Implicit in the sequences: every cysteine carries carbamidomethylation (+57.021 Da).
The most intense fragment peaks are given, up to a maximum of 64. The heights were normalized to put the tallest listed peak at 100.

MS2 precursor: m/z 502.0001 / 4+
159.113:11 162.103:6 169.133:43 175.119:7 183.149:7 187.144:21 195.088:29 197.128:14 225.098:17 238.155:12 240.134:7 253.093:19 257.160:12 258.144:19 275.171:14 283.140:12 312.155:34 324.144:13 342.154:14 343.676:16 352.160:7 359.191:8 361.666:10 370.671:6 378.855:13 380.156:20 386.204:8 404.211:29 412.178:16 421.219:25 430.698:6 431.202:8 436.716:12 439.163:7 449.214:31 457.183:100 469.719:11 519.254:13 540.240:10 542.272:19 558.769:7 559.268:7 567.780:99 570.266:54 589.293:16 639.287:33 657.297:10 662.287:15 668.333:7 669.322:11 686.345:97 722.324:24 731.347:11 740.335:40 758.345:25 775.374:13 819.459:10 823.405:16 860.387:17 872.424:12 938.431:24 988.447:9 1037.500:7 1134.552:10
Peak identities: 457.183 b4+ | 567.780 y10++ | 686.345 y6+ | 570.266 b5+ | 169.133 int PV-CO | 740.335 b7-H2O+ | 312.155 int PVD | 639.287 b6-H2O+ | 449.214 int PVDH | 404.211 y3+ | 195.088 b2+ | 758.345 b7+ | 938.431 y8+ | 253.093 int DH | 258.144 y2-NH3+ | 542.272 a5+ | 225.098 int DH-CO | 823.405 y7+ | 589.293 y5+ | 343.676 y6++ | 342.154 b3+ | 197.128 int PV | 275.171 y2+ | 519.254 y9++ | 378.855 y10+++ | 324.144 b3-H2O+ | 257.160 y2-H2O+ | 283.140 int PGQ | 669.322 y6-NH3+ | 469.719 y8++ | 540.240 int PGQEQ | 1134.552 y10+ | 657.297 b6+ | 386.204 y3-H2O+ | 1037.500 y9+ | 352.160 int VDH | 559.268 y10-NH3++ | 558.769 y10-H2O++ | 668.333 y6-H2O+ | 370.671 b7-H2O++
Proposed peptide: HGFDLSTLPVDHPGQEQK
Confidence: near certain
Elemental formula: C88H133N25O29 | Calculated monoisotopic mass: 2003.9701 Da | Precursor error: +0.6 ppm | Share of listed intensity explained: 77% | Protein's organism: Ruegeria pomeroyi | Residues the ladder does not order: H1-G2, G14-Q15, Q17-K18

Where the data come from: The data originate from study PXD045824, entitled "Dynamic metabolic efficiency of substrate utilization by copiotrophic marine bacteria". The study covers Alteromonas macleodii and Ruegeria pomeroyi DSS-3. Sample details: strain: DSS-3; material: cells; medium: glucose + acetate. For digestion, trypsin was used. The peptides were measured on Orbitrap Fusion.